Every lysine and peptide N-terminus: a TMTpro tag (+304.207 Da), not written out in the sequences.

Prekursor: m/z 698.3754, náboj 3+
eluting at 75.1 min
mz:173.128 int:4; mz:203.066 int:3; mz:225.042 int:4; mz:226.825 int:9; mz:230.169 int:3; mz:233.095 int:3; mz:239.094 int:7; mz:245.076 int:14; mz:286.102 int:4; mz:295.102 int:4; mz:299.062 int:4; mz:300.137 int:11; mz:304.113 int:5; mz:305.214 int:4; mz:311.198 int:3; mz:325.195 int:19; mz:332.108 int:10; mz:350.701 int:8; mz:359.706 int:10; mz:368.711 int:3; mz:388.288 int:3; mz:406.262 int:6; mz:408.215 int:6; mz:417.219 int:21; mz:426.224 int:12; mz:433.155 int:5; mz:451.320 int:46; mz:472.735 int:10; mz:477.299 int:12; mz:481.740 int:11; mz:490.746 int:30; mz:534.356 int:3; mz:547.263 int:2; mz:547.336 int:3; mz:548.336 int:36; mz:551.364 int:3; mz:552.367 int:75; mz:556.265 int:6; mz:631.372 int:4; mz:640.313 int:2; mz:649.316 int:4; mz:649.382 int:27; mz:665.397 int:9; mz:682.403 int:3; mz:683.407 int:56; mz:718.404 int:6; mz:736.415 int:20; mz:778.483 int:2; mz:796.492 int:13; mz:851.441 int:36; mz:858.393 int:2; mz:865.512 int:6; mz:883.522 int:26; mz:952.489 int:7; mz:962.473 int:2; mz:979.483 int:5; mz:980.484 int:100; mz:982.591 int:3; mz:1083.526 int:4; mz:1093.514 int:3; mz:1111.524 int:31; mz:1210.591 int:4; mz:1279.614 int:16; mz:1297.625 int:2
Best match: TAATSDEMVSLMTK (99%)
Modified residues: only the fixed ones | Formula: C76[13C]14H155N17[15N]4O30S2 | Monoisotopic mass: 2092.1041 Da | Mass error: +0.1 ppm | Bond coverage: 13 of 13 | Residues the ladder does not order: none
Fragment matches: b7 980.484, y2 552.367, y3 683.407, y1 451.320, b6 851.441, b3 548.336, b8 1111.524, b4 649.382, y5 883.522, b5 736.415, b10-H2O 1279.614, internal-DE 245.076, y4 796.492, b2 477.299, internal-SDE 332.108, y3-H2O 665.397, a7 952.489, b1 406.262, y5-H2O 865.512, b5-H2O 718.404, internal-TSD 304.113, internal-TSDE 433.155, a8 1083.526, internal-TSD-H2O 286.102, intact tag 305.214, b4-H2O 631.372, b9 1210.591, y6 982.591, internal-SD 203.066, internal-MT 233.095, b8-H2O 1093.514, y2-H2O 534.356, b7-H2O 962.473, y4-H2O 778.483, b10 1297.625

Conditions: The digest was prepared with trypsin. Run on Orbitrap Fusion Lumos.